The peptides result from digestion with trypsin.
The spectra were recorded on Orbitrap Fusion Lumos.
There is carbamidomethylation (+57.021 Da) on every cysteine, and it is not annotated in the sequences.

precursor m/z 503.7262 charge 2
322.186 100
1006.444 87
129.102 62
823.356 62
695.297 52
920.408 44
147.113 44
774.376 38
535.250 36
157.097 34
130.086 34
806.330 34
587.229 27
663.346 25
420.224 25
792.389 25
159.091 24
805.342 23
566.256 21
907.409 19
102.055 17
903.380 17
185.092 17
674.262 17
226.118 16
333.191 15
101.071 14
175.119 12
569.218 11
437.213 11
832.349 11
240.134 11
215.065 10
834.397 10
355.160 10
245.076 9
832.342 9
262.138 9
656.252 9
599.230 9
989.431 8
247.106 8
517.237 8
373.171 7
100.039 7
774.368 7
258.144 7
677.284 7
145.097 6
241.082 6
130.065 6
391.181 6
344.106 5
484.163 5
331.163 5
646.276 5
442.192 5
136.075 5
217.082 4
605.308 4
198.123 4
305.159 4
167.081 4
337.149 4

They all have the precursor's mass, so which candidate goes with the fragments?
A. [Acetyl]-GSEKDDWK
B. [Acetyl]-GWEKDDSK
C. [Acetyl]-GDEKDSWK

C, which is [Acetyl]-GDEKDSWK.

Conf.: very high, 99%
Marked peaks:
100.039	b1
102.055	imm E
129.102	y1-H2O
130.086	y1-NH3
147.113	y1
159.091	imm W
215.065	b2
331.163	internal-KDS
333.191	y2
344.106	b3
355.160	internal-DEK-H2O
373.171	internal-DEK
420.224	y3
517.237	y4-H2O
535.250	y4
569.218	b5-H2O
587.229	b5
656.252	b6-H2O
663.346	y5
674.262	b6
774.376	y6-H2O
792.389	y6
907.409	y7
1006.444	parent